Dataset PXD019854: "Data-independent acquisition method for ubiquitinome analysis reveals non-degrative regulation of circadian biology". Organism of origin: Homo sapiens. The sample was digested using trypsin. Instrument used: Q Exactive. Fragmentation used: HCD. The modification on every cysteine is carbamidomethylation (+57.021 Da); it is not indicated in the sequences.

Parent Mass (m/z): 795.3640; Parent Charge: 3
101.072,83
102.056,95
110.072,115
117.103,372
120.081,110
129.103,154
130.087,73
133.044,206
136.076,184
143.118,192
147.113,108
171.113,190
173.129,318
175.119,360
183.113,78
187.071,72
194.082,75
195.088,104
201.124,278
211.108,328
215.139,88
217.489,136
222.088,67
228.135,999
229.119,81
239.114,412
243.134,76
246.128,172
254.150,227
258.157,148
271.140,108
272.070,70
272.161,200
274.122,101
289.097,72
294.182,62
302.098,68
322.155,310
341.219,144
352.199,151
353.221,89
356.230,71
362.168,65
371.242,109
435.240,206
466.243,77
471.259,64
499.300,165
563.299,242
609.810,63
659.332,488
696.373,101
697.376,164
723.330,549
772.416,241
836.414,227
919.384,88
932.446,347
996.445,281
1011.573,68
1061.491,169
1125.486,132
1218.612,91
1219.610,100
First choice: VQLK(+114.04)DM(+15.99)GEDLECLCQIM(+15.99)R
Certainty: almost certain, 99%
Mods: a diglycine remnant of ubiquitin on K4, oxidation on M6 and oxidation on M17 | Molecular formula: C95H162N28O35S4 | Calculated monoisotopic mass: 2383.0640 Da | Mass error: +2.6 ppm | Explained intensity: 53% | Bond coverage: 10 of 17 | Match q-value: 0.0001 | Organism: Homo sapiens | Observed mass: 2383.070 Da
Peaks accounted for:
| m/z | ion |
|---|---|
| 175.119 | y1 |
| 322.155 | y2 |
| 435.240 | y3 |
| 563.299 | y4 |
| 723.330 | y5 |
| 362.168 | y5++ |
| 836.414 | y6 |
| 996.445 | y7 |
| 1125.486 | y8 |
| 228.135 | b2 |
| 341.219 | b3 |
| 258.157 | y2-CH4SO |
| 371.242 | y3-CH4SO |
| 499.300 | y4-CH4SO |
| 659.332 | y5-CH4SO |
| 772.416 | y6-CH4SO |
| 932.446 | y7-CH4SO |
| 1061.491 | y8-CH4SO |
| 211.108 | b2-NH3 |
| 302.098 | int(GED) |
| 471.259 | int(LK(+114.04)D) |
| 101.072 | imm Q |
| 102.056 | imm E |
| 133.044 | imm C(cam) |